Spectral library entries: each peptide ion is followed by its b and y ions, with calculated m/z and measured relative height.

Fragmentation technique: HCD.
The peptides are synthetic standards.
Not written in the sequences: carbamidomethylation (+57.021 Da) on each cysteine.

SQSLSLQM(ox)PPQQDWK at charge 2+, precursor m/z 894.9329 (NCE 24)
147.113 | 31 <y1>
216.098 | 89 <b2>
303.130 | 72 <b3>
333.192 | 86 <y2>
416.214 | 32 <b4>
448.219 | 62 <y3>
503.246 | 43 <b5>
576.278 | 52 <y4>
587.271 | 13 <y9++>
616.330 | 37 <b6>
643.814 | 8 <y10++>
687.330 | 29 <y11++>
704.336 | 9 <y5>
743.872 | 34 <y12++>
744.389 | 77 <b7>
787.388 | 65 <y13++>
801.389 | 58 <y6>
891.424 | 252 <b8>
898.442 | 1000 <y7>
988.477 | 8 <b9>
1045.477 | 220 <y8>
1085.530 | 3 <b10>
1173.536 | 129 <y9>
1213.588 | 18 <b11>
1286.620 | 88 <y10>
1341.647 | 19 <b12>
1373.652 | 166 <y11>
1456.674 | 21 <b13>
1486.736 | 16 <y12>
1573.768 | 44 <y13>
1642.753 | 12 <b14>

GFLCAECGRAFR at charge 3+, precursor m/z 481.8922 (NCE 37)
175.119 | 215 <y1>
205.097 | 184 <b2>
275.166 | 5 <y4++>
303.677 | 26 <y5++>
318.181 | 23 <b3>
322.187 | 36 <y2>
383.693 | 191 <y6++>
393.224 | 96 <y3>
448.214 | 104 <y7++>
483.732 | 489 <y8++>
549.326 | 5 <y4>
563.748 | 1000 <y9++>
606.347 | 13 <y5>
620.290 | 483 <y10++>
766.378 | 16 <y6>
895.420 | 12 <y7>
966.457 | 13 <y8>
1386.641 | 3 <y11>

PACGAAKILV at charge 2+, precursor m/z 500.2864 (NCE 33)
118.086 | 273 <y1>
169.097 | 1000 <b2>
231.170 | 724 <y2>
328.663 | 113 <b7++>
329.128 | 469 <b3>
344.254 | 28 <y3>
385.205 | 828 <b8++>
386.149 | 168 <b4>
416.241 | 80 <y8++>
441.747 | 296 <b9++>
457.186 | 533 <b5>
472.349 | 145 <y4>
528.224 | 896 <b6>
543.386 | 111 <y5>
614.424 | 50 <y6>
656.318 | 905 <b7>
671.445 | 157 <y7>
769.403 | 569 <b8>
831.476 | 265 <y8>
882.487 | 88 <b9>
902.513 | 302 <y9>

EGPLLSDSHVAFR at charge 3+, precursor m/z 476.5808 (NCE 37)
175.119 | 281 <y1>
187.071 | 45 <b2>
284.124 | 38 <b3>
315.180 | 426 <y5++>
322.187 | 106 <y2>
358.696 | 386 <y6++>
393.224 | 766 <y3>
416.209 | 183 <y7++>
459.725 | 610 <y8++>
492.293 | 1000 <y4>
516.267 | 260 <y9++>
572.809 | 41 <y10++>
629.352 | 279 <y5>
716.384 | 390 <y6>
831.411 | 229 <y7>
918.443 | 465 <y8>
1031.527 | 101 <y9>

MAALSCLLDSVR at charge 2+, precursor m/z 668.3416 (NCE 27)
175.119 | 50 <y1>
203.085 | 323 <b2>
274.122 | 728 <b3>
274.187 | 26 <y2>
361.219 | 120 <y3>
387.206 | 104 <b4>
431.726 | 30 <y7++>
474.238 | 63 <b5>
475.242 | 67 <y8++>
476.246 | 201 <y4>
531.784 | 59 <y9++>
567.303 | 78 <y10++>
589.330 | 207 <y5>
602.821 | 32 <y11++>
634.269 | 20 <b6>
702.414 | 167 <y6>
747.353 | 34 <b7>
860.437 | 17 <b8>
862.445 | 336 <y7>
949.477 | 1000 <y8>
975.464 | 14 <b9>
1062.561 | 296 <y9>
1133.598 | 264 <y10>
1204.635 | 67 <y11>